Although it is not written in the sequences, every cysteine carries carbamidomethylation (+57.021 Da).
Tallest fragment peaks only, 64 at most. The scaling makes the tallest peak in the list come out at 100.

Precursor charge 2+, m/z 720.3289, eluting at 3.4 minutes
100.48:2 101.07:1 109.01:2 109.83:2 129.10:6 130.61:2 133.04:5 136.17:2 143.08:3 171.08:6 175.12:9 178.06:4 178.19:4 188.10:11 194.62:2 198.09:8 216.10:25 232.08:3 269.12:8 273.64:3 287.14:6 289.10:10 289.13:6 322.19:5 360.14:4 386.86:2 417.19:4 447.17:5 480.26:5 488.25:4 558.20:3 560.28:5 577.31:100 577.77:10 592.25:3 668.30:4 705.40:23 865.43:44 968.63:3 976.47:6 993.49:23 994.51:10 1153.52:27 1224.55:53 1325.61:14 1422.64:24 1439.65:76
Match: NTACQCKPGTFR - 0.99
Modifications: only the fixed ones; Matched intensity: 83%; Precursor neutral mass: 1438.643 Da
Ion assignments:
y1 175.12
y2 322.19
y4 480.26
y5 577.31
y6 705.40
y7 865.43
y8 993.49
y9 1153.52
y10 1224.55
y11 1325.61
b2 216.10
b3 287.14
b4 447.17
y5-NH3 560.28
y8-NH3 976.47
y8-H2O²⁺ 488.25
b2-H2O 198.09
b3-H2O 269.12
b5-NH3 558.20
a2 188.10
precursor 1439.65
int(AC) 232.08
int(CQ) 289.10
int(CK) 289.13
int(ACQ) 360.14
imm Q 101.07
imm C(cam) 133.04

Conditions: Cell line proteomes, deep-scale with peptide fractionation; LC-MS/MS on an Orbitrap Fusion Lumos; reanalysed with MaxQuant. Protein cleavage by trypsin. MS used: Orbitrap Fusion Lumos.